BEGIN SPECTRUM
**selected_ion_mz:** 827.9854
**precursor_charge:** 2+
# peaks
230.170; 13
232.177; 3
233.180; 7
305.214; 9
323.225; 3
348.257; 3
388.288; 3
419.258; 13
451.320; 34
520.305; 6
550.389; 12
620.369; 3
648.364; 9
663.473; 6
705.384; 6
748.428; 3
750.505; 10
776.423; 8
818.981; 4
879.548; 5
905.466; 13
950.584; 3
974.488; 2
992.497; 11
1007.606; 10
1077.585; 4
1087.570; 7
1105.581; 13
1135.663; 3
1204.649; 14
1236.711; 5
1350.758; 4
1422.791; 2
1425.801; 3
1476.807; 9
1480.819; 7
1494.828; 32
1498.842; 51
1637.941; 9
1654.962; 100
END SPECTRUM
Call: [+304.2071]-NTQGAESLVK[+304.2071], 99%
Modified residues: a TMTpro tag on the N-terminus and a TMTpro tag on K10; Elemental formula: C59[13C]14H125N15[15N]4O23; Theoretical neutral mass: 1653.9547 Da; Error: +0.9 ppm; Bond coverage: 9 of 9; Organism: Python bivittatus; Measured neutral mass: 1653.956 Da; Residues whose order the peaks leave open: none
Identified fragments:
- cleaved tag, 305.214
- b_1, 419.258
- y_1, 451.320
- b_2, 520.305
- y_2, 550.389
- a_3, 620.369
- b_3, 648.364
- y_3, 663.473
- b_4, 705.384
- a_5, 748.428
- y_4, 750.505
- b_5, 776.423
- parent-H2O++, 818.981
- y_5, 879.548
- b_6, 905.466
- y_6, 950.584
- b_7-H2O, 974.488
- b_7, 992.497
- y_7, 1007.606
- a_8, 1077.585
- b_8-H2O, 1087.570
- b_8, 1105.581
- y_8, 1135.663
- b_9, 1204.649
- y_9, 1236.711
- parent, 1654.962

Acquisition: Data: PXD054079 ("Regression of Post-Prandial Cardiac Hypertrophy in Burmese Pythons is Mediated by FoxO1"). This sample is of Python bivittatus origin. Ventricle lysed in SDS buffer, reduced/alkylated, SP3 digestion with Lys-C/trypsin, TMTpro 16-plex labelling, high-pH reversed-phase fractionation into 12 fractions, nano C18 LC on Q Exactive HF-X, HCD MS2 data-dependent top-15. The sample: material: heart ventricle tissue; mixed: pooled feeding timepoints (TMT multiplex). The proteins underwent trypsin digestion. Analysis was carried out on Q Exactive HF-X. The software merged each recognised isotope cluster into one peak at charge 1.